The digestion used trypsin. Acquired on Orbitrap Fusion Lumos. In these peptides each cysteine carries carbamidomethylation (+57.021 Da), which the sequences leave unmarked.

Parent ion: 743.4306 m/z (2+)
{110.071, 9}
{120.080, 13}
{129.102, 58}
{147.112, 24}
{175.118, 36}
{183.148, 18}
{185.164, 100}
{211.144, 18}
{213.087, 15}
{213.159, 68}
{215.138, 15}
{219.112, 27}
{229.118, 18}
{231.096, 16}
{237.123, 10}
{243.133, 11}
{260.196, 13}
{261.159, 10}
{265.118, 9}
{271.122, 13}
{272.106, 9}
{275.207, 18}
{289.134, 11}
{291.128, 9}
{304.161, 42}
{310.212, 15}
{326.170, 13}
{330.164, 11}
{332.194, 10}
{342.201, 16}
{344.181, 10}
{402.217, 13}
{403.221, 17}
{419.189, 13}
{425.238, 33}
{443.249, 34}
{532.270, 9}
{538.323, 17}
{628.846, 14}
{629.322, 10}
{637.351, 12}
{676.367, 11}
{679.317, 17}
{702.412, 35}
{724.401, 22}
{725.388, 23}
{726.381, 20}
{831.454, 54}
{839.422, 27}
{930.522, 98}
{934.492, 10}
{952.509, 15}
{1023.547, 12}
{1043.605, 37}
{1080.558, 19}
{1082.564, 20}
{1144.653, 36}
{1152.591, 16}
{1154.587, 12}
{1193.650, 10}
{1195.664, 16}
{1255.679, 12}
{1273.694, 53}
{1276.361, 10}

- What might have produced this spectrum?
  1. LVETIVEGIQEKK - 0.99

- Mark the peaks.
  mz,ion
147.112,y1
275.207,y2
702.412,y6
831.454,y7
930.522,y8
1043.605,y9
1144.653,y10
1273.694,y11
637.351,y11²⁺
213.159,b2
342.201,b3
443.249,b4
129.102,y1-H2O
1255.679,y11-H2O
425.238,b4-H2O
538.323,b5-H2O
185.164,a2
213.087,int(ET-H2O)
215.138,int(TI)
229.118,int(VE)
231.096,int(ET)
326.170,int(ETI-H2O)
330.164,int(VET)
344.181,int(ETI)
Further peaks fit a co-eluting peptide: FAIEAIYTDKQGK [z=2] - b2 219.112, b3 332.194, b5 532.270, y7 839.422, y8 952.509, y9 1023.547, b10 1152.591